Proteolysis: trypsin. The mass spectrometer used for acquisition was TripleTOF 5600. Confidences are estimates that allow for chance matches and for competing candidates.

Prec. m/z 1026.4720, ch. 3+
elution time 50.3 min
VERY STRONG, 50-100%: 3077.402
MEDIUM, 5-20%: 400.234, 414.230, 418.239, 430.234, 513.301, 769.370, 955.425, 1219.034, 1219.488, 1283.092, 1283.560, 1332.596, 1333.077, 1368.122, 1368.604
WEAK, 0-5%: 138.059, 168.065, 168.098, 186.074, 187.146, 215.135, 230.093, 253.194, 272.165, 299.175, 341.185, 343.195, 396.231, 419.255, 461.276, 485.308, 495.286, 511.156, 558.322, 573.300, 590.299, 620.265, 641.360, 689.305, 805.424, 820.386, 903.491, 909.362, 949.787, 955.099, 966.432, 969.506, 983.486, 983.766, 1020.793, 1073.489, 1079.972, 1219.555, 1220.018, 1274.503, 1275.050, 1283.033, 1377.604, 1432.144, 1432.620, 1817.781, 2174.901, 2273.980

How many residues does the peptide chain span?
A total of 25 residues.

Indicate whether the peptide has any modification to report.
Yep: glutathionylation on C16.

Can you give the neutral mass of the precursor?
M = (m/z − 1.00728) × 3 = 3076.394 Da.

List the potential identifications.
TLQAVQYVQDNPDEVC(gsh)PAGWKPGEK
Match confidence: 0.90

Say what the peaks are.
430.234: y4
558.322: y5
969.506: y9
1377.604: y10
689.305: y10(2+)
1817.781: y14
966.432: y15(2+)
2174.901: y17
2273.980: y18
1219.034: y19(2+)
1283.033: y20(2+)
1332.596: y21(2+)
1368.122: y22(2+)
1432.144: y23(2+)
215.135: b2
343.195: b3
414.230: b4
513.301: b5
641.360: b6
903.491: b8
396.231: b4-18
495.286: b5-18
187.146: a2
485.308: a5
1020.793: prec-17(3+)
3077.402: prec

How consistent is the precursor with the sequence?
The calculated value is m/z 1026.4708, and the resulting error is +1.1 ppm.

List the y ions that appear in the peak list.
y4, y5, y9, y10, y14, y15, y17, y18, y19, y20, y21, y22 and y23.

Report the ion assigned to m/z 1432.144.
Assignment for m/z 1432.144: y23(2+), i.e. the last 23 residues (QAVQYVQDNPDEVCPAGWKPGEK), charge 2+.

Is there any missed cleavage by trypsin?
Zero missed sites.